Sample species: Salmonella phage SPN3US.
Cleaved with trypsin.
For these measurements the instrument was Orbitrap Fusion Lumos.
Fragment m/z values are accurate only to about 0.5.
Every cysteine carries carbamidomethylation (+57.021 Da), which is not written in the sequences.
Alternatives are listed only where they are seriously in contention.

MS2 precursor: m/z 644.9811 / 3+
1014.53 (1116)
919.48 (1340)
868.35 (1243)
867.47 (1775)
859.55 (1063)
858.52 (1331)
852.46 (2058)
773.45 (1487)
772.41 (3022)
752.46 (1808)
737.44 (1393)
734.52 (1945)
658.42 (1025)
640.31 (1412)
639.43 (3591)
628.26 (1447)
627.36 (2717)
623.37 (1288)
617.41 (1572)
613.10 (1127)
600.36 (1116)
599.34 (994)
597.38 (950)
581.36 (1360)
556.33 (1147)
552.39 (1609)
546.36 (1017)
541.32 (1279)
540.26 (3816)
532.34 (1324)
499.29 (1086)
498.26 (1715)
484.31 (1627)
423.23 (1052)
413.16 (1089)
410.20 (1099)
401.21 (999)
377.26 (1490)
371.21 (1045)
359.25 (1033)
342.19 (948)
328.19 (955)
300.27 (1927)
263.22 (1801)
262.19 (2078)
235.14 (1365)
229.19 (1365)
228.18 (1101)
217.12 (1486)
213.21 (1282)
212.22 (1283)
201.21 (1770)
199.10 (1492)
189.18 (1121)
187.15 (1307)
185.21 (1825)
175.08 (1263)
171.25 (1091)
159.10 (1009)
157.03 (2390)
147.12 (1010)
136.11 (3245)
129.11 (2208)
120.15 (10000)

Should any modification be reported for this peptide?
Negative.

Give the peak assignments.
147.12 y1 +K, 262.19 y2 +D, 377.26 y3 +D, 189.18 y3++, 540.26 y4 +Y, 752.46 y6 +LV, 867.47 y7 +D, 1014.53 y8 +F, 581.36 y9++ +F, 556.33 b5, 772.41 b7 +TD, 919.48 b8 +F, 359.25 y3-H2O, 229.19 a2, 129.11 y1-H2O or b2++, 120.15 imm. F, 136.11 imm. Y, 541.32 y4 M+1, 773.45 b7 M+1, 868.35 y7 M+1

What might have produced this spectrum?
KQGIETDFFDLVYDDK (confidence 99%)

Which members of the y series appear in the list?
y1, y2, y3, y4, y6, y7, y8 and y9.

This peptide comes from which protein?
Putative virion structural protein 8 (SPN3US_0081, G5DEH4), residues 775 to 790.

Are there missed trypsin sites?
The sequence shows 1: after K1.

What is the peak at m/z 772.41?
m/z 772.41: b7, the first 7 residues (KQGIETD), charge 1+.